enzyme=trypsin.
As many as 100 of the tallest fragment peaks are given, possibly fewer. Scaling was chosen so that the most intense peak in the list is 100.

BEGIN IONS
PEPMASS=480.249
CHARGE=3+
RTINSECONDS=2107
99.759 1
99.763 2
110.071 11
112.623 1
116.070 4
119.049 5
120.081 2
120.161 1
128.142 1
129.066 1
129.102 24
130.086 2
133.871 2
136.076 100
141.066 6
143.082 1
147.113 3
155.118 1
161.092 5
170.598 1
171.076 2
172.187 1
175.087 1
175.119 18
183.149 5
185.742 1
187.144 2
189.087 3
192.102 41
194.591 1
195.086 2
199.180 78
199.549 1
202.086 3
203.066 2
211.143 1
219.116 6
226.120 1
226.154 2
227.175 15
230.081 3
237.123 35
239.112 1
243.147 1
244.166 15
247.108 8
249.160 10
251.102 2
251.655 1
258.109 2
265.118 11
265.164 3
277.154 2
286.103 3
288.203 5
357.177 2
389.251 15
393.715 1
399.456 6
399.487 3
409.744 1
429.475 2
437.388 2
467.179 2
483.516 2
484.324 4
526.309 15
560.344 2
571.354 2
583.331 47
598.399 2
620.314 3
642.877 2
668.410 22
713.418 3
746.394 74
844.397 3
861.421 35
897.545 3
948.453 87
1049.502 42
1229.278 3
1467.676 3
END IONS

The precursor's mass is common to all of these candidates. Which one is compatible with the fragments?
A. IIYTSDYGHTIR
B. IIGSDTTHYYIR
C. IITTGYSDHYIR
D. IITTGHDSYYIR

Choice A, IIYTSDYGHTIR.

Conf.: 0.99
Ions assigned: 136.076 -> imm. Y, 948.453 -> y8, 199.180 -> a2, 746.394 -> y6, 583.331 -> y5, 1049.502 -> y9, 861.421 -> y7, 237.123 -> int YT-CO, 175.119 -> y1, 227.175 -> b2, 389.251 -> y3, 526.309 -> y4, 110.071 -> imm. H, 265.118 -> int YT, 249.160 -> int IY-CO, 247.108 -> int YT-H2O, 288.203 -> y2, 161.092 -> int TS-CO, 844.397 -> y7-NH3, 189.087 -> int TS, 277.154 -> int IY, 467.179 -> int YTSD, 203.066 -> int SD, 171.076 -> int TS-H2O, 195.086 -> int GH, 239.112 -> int HT